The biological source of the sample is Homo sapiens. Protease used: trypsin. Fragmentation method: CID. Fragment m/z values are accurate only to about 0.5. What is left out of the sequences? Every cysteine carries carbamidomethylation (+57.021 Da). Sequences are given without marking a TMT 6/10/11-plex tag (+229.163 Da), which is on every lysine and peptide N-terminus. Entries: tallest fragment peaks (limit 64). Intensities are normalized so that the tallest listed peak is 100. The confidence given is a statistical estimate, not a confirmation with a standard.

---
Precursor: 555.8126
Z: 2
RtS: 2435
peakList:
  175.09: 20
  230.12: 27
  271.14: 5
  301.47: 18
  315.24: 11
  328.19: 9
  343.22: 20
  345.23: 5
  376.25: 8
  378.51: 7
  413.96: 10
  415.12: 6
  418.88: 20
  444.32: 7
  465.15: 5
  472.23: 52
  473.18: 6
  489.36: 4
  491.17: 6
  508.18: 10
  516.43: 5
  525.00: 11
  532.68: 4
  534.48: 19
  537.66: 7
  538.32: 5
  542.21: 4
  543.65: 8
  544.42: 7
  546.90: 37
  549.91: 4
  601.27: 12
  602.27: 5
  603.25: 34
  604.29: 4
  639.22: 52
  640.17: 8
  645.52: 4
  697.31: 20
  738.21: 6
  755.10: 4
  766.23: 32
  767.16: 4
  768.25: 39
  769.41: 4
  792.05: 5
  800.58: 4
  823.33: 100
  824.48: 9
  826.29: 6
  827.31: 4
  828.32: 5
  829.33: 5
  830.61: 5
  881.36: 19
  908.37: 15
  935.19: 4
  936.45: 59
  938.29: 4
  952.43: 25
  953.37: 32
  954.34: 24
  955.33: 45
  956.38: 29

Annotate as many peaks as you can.
| m/z | ion |
|---|---|
| 175.09 | y1 |
| 271.14 | y2-NH3 |
| 315.24 | a1 |
| 328.19 | y3-NH3 |
| 343.22 | b1 |
| 345.23 | y3 |
| 444.32 | a2 |
| 472.23 | b2 |
| 473.18 | b2 iso1 |
| 491.17 | y4-NH3 |
| 508.18 | y4 |
| 546.90 | precursor-H2O^2 |
| 603.25 | b3 |
| 604.29 | b3 iso1 |
| 639.22 | y5 |
| 640.17 | y5 iso1 |
| 766.23 | b4 |
| 767.16 | b4 iso1 |
| 768.25 | y6 |
| 769.41 | y6 iso1 |
| 823.33 | b5 |
| 824.48 | b5 iso1 |
| 936.45 | b6 |

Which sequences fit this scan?
1. LEMYGIR, 0.99

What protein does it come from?
FERM, ARHGEF and pleckstrin domain-containing protein 1 (FARP1, Q9Y4F1), residues 222 to 228 (not unique: other genes encoding it, 1).

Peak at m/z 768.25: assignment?
m/z 768.25 is assigned as y6, that is, the last 6 residues (EMYGIR), charge 1+.